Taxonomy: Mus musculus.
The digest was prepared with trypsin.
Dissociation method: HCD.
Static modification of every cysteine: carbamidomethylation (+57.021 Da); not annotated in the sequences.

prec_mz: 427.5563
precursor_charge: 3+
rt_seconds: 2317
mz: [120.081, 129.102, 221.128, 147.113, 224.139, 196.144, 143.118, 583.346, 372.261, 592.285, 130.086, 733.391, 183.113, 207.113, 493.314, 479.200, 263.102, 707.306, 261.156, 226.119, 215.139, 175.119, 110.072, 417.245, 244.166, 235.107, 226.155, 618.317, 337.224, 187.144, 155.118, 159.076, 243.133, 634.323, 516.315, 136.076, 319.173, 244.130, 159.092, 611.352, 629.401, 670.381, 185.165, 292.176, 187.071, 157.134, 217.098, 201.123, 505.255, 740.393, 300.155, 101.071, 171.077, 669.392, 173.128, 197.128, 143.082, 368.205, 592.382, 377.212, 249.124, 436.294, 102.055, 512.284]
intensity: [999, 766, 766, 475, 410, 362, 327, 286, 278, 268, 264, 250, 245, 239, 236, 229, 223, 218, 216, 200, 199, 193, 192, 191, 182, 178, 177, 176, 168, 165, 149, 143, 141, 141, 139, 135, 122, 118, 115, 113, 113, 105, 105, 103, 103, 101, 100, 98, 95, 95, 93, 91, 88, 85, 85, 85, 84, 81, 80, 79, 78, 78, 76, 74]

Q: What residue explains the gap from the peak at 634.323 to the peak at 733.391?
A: Difference 99.068, in line with valine (V) (residue mass 99.068).

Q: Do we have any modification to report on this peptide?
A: Yes, it is modified: oxidation on M7.

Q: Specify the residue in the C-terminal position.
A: Lysine, K.

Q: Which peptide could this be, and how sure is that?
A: TFDAIVM(ox)DPKK (very strong, 98%)

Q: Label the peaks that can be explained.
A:
120.081: imm(F)
129.102: y1-H2O
130.086: y1-NH3
147.113: y1
221.128: a2
249.124: b2
300.155: int DAI
372.261: y3
634.323: y5
669.392: y6-CH4SO
733.391: y6

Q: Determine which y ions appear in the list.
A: y1, y3, y5 and y6.